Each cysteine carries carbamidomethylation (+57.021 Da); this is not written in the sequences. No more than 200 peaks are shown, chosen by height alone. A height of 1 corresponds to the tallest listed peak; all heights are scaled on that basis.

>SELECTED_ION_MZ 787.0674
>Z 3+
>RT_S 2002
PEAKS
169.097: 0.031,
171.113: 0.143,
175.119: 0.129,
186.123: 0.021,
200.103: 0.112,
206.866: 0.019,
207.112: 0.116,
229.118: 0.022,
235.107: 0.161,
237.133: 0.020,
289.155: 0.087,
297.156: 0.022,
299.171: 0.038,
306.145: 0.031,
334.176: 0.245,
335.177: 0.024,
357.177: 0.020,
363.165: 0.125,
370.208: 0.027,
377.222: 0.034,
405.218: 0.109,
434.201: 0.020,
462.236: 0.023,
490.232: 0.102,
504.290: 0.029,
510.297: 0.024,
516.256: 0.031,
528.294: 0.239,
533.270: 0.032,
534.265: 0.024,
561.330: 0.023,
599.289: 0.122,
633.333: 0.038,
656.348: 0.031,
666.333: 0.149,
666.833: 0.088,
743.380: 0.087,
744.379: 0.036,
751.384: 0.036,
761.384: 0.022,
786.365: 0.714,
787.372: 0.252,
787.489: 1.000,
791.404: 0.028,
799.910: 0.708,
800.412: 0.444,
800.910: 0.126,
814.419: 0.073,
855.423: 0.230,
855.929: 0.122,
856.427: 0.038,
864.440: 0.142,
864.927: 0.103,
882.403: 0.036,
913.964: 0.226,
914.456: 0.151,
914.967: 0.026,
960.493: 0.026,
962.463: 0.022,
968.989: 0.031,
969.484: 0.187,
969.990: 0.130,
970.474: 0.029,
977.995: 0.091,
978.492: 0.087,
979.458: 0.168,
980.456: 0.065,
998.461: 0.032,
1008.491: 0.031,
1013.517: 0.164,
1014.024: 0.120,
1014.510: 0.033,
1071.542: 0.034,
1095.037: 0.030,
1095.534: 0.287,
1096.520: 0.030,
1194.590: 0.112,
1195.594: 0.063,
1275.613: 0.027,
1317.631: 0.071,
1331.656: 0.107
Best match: VAYAQVEPGIHVSGHASQPQQR
Certainty: confident
Lower-ranked matches: n/a
Mods: none; Formula: C102H159N33O32; Monoisotopic mass: 2358.1829 Da; Precursor mass error: -1.1 ppm; Matched intensity: 63%; Bonds covered: 16 of 21; Source protein: Ribonuclease J (rnj, Q1DC87); Location: 347-368; Precursor neutral mass: 2358.180 Da; Order not fixed by the main ion series: V1-A2, G9-I10, G14-H15, P19-Q21
Peak identities:
y1 175.119
y4 528.294
y5 656.348
y6 743.380
y7 814.419
y9 1008.491
y10 1095.534
y11 1194.590
y12 1331.656
y12²⁺ 666.333
y14²⁺ 751.384
y15²⁺ 799.910
y16²⁺ 864.440
y17²⁺ 913.964
y18²⁺ 977.995
y19²⁺ 1013.517
y20²⁺ 1095.037
b2 171.113
b3 334.176
b4 405.218
b5 533.270
b7 761.384
y15-NH3²⁺ 791.404
y16-H2O²⁺ 855.423
y18-H2O²⁺ 968.989
y18-NH3²⁺ 969.484
a4 377.222
int. AQ 200.103
int. AY-CO 207.112
int. VE 229.118
int. AY 235.107
int. HV 237.133
int. AQV 299.171
int. AYA 306.145
int. QVE 357.177
int. YAQ 363.165
int. AYAQ 434.201
int. YAQV 462.236
int. PGIHV 504.290
b3 isotope 335.177
y12²⁺ isotope 666.833
y6 isotope 744.379
y15²⁺ isotope 800.412
y15²⁺ 2nd isotope 800.910
y16-H2O²⁺ isotope 855.929
y16-H2O²⁺ 2nd isotope 856.427
y18-NH3²⁺ isotope 969.990
y18²⁺ isotope 978.492
y19²⁺ isotope 1014.024
y11 isotope 1195.594

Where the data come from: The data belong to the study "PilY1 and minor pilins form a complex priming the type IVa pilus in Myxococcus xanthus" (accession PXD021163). The origin of the sample is Myxococcus xanthus DK 1622. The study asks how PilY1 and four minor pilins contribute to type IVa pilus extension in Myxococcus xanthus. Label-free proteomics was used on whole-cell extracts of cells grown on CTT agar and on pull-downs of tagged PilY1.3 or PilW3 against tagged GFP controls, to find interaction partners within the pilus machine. Recorded for this sample: strain: DK1622 derivative. Cleavage enzyme: trypsin. Spectrometer: Q Exactive.